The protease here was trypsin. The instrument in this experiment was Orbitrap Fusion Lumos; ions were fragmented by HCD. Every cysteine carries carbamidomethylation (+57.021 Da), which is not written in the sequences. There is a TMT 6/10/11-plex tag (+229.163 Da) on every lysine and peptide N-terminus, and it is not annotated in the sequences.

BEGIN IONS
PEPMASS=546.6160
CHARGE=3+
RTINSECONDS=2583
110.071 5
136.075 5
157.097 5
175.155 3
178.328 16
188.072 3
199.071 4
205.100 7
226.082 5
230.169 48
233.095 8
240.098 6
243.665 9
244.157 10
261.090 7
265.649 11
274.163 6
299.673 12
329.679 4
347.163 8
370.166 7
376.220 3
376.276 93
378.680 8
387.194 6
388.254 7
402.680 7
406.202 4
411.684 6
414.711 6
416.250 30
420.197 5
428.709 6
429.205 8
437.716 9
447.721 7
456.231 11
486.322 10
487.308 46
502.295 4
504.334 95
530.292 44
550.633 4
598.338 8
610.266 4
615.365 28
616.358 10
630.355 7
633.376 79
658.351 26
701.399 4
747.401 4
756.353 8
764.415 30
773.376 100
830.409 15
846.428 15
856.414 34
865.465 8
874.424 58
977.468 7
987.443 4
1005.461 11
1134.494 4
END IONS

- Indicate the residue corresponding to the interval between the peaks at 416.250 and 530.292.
  The distance between the peaks is 114.042, which fits the residue mass of asparagine (N), 114.043.

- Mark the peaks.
  376.276: y(1) | 504.334: y(2) | 633.376: y(3) | 764.415: y(4) | 865.465: y(5) | 416.250: b(1) | 530.292: b(2) | 658.351: b(3) | 773.376: b(4) | 874.424: b(5) | 1005.461: b(6) | 486.322: y(2)-H2O | 487.308: y(2)-NH3 | 244.157: y(2)-NH3++ | 615.365: y(3)-H2O | 756.353: b(4)-NH3 | 856.414: b(5)-H2O | 388.254: a(1) | 502.295: a(2) | 630.355: a(3) | 846.428: a(5) | 977.468: a(6) | 205.100: internal TM-CO | 233.095: internal TM | 261.090: internal ME | 230.169: whole tag

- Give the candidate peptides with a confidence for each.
  WNQDTMEQK (0.99)

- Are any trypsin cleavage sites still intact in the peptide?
  Zero missed sites.

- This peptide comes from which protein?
  Splicing factor 1 (SF1, Q15637), residues 22 to 30.